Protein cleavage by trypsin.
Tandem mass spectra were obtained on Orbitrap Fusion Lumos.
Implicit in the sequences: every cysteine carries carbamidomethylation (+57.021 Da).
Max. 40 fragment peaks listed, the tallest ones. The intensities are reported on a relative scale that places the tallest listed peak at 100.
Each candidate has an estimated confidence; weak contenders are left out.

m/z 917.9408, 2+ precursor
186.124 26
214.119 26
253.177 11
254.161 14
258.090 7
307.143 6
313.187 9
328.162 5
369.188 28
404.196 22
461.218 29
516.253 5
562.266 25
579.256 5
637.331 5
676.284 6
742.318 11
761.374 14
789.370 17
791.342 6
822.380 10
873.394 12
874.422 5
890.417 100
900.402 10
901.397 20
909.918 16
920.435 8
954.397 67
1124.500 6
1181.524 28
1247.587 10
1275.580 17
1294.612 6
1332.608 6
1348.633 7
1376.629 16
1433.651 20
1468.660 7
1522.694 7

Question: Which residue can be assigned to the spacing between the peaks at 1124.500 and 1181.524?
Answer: The peaks are 57.024 apart, matching glycine (G) with residue mass 57.021.

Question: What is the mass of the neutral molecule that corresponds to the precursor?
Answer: 1833.867 Da, the result of (m/z minus 1.00728) times 2.

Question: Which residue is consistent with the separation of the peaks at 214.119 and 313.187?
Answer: Delta = 99.068; match: valine (V) (residue mass 99.068).

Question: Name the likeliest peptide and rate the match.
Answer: NVVNNLGGIPDYNCSAK (confidence 0.99)

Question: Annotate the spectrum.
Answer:
mz,ion
954.40,y_8
1181.52,y_11
214.12,b_2
186.12,a_2
742.32,y_6
313.19,b_3
1522.69,y_14
1124.50,y_10
1294.61,y_12
579.26,y_5
637.33,b_6-NH3
328.16,internal VNN

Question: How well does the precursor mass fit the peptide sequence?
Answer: m/z (calc) = 917.9412; error = -0.5 ppm.